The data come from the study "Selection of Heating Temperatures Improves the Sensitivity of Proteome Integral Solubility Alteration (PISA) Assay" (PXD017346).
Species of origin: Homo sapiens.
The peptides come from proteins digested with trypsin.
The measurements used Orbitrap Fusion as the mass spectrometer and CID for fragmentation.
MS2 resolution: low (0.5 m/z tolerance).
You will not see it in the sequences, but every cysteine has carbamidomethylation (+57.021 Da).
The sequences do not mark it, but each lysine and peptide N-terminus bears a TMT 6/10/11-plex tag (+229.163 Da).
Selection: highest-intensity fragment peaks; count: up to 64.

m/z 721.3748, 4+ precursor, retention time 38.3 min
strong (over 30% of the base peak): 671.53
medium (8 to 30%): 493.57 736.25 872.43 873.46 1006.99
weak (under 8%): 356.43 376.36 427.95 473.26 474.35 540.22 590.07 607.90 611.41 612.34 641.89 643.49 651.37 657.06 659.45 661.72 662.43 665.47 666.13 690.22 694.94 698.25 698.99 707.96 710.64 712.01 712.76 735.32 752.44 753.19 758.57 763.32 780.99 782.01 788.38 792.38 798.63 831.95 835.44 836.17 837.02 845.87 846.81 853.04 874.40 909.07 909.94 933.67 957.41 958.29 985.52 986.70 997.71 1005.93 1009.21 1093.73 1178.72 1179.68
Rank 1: NPVATCPPFSLFTPHQCPEPK
Assignment confidence: confident, 99%
Modified residues: only the fixed ones | Molecular formula: C125[13C]8H202N30[15N]2O35S2 | Mass error: +1.4 ppm | Backbone bonds with an ion: 6 of 20 | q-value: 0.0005 | Species: Homo sapiens
Fragment matches:
376.36 → y1
473.26 → y2
735.32 → y10 2+
835.44 → y12 2+
909.07 → y13 2+
872.43 → b6
474.35 → y2 isotope
873.46 → b6 isotope